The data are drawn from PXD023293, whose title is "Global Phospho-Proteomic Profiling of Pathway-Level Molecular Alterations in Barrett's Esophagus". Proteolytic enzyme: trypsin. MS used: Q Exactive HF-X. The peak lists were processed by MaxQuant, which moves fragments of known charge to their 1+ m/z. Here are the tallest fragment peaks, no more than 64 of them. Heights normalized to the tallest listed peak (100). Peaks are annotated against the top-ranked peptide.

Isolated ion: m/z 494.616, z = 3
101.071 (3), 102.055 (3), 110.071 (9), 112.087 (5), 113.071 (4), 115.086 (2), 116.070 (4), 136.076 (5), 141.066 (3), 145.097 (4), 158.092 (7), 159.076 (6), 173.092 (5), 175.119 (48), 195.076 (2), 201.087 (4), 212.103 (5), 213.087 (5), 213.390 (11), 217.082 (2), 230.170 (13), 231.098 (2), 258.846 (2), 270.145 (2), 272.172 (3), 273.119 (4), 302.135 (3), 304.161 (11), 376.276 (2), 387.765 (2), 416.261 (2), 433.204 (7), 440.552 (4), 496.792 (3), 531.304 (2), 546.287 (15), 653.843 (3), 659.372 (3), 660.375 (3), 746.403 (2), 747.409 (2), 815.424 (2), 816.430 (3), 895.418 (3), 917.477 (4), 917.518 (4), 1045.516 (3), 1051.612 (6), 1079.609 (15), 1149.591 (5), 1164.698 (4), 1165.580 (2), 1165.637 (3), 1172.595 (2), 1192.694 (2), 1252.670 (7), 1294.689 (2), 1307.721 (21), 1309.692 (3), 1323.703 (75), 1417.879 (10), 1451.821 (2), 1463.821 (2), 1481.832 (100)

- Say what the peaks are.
  175.119: y1 | 1165.637: y9 | 496.792: b6 2+ | 1079.609: b7 | 1192.694: b8 | 1307.721: b9 | 158.092: y1-NH3 | 273.119: y2-NH3 | 531.304: b7-H2O 2+ | 1051.612: a7 | 1164.698: a8 | 1481.832: parent | 112.087: R-NH3 immonium | 230.170: whole tag

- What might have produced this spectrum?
  [+229.1629]-SSK[+229.1629]GSSSLDR
Chance of being right: 0.95